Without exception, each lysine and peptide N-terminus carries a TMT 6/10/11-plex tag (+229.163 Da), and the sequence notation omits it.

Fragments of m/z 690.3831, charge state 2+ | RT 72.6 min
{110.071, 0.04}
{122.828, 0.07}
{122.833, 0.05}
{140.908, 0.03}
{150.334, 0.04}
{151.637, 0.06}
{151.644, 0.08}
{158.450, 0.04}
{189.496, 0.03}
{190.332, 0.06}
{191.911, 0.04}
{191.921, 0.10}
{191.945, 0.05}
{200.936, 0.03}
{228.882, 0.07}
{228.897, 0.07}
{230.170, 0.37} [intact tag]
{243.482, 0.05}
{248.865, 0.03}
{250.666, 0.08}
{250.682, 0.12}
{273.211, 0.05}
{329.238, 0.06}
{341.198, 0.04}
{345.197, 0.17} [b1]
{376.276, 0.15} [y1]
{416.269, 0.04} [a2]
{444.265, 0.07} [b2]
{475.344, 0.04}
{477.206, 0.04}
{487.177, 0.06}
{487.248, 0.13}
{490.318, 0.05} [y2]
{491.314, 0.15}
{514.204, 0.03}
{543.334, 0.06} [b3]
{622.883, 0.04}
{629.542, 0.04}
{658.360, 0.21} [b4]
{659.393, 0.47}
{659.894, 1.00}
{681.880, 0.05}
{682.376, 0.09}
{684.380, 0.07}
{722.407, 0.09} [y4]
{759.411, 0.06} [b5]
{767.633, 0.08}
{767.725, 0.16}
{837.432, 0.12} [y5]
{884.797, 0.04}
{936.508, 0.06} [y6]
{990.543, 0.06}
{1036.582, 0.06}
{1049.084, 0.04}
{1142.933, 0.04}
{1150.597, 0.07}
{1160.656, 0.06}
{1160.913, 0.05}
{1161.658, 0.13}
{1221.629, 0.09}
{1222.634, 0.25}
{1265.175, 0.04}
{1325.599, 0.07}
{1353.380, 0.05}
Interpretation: DVVDTMNK
Match confidence: very strong, 99%
Formula: C53[13C]8H104N12[15N]2O19S
Theoretical neutral mass: 1378.7532 Da
Mass error: -1.1 ppm
Backbone bonds with an ion: 7 of 7
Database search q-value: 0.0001
Residues the ladder does not order: none

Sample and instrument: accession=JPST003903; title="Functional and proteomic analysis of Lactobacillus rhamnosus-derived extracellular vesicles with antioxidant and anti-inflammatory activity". Species sampled: Lacticaseibacillus rhamnosus. Experimental condition: strain: BS-Pro-8 (KCTC 15876BP); material: bacterial vesicles (extracellular vesicles and cell-derived vesicles, pooled); method: TMT 6-plex, nano-LC C18, Orbitrap Exploris 480; tmt channels: extracellular vesicles and cell-derived vesicles. The sample was digested using trypsin. The fragmentation method was HCD.